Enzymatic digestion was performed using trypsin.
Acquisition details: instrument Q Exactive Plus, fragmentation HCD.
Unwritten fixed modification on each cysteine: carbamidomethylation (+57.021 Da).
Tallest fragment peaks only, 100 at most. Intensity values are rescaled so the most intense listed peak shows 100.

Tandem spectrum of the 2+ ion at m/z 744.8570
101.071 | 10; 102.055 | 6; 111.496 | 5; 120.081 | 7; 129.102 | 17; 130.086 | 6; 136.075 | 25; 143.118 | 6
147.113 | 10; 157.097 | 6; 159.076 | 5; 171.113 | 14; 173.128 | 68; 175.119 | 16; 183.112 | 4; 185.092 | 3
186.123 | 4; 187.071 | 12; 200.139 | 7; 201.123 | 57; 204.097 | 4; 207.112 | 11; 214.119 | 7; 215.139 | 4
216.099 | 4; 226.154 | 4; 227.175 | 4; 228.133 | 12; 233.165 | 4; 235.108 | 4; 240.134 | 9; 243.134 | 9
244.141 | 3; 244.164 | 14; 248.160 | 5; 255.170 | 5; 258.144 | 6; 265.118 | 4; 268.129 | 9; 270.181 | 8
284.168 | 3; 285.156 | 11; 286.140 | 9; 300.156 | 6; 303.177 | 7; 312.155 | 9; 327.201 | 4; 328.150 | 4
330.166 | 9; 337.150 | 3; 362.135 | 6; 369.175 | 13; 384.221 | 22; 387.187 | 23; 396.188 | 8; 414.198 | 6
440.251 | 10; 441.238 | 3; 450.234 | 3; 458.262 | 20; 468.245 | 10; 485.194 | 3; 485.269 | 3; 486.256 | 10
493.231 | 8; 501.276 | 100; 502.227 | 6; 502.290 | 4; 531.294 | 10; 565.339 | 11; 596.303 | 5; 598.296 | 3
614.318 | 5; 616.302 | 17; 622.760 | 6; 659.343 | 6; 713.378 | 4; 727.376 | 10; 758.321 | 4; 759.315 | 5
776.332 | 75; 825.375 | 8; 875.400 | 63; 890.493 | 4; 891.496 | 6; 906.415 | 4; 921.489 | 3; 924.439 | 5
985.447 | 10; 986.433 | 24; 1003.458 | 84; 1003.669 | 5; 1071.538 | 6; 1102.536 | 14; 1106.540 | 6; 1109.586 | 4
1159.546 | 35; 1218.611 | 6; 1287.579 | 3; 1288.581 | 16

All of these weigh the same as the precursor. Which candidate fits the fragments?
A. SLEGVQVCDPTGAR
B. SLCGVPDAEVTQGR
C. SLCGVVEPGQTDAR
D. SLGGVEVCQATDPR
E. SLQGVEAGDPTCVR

The answer is SLEGVQVCDPTGAR, option A.

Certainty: 99%
Peak assignments:
101.071 → imm(Q)
102.055 → imm(E)
129.102 → int(GV-28)
157.097 → int(GV)
159.076 → int(TG)
173.128 → a2
175.119 → y1
183.112 → b2-18
187.071 → int(EG)
200.139 → int(VQ-28)
201.123 → b2
215.139 → int(LE-28)
228.133 → int(VQ)
243.134 → int(LE)
268.129 → int(EGV-18)
285.156 → int(GVQ)
286.140 → int(EGV)
300.156 → int(LEG)
303.177 → y3
312.155 → b3-18
327.201 → int(VQV)
330.166 → b3
369.175 → b4-18
384.221 → int(GVQV)
387.187 → b4
414.198 → int(EGVQ)
458.262 → a5
468.245 → b5-18
486.256 → b5
493.231 → y9-18(2+)
501.276 → y5
502.227 → y9(2+)
596.303 → b6-18
598.296 → y6-18
614.318 → b6
616.302 → y6
713.378 → b7
758.321 → y7-18
759.315 → y7-17
776.332 → y7
875.400 → y8
985.447 → y9-18
986.433 → y9-17
1003.458 → y9
1102.536 → y10
1159.546 → y11
1288.581 → y12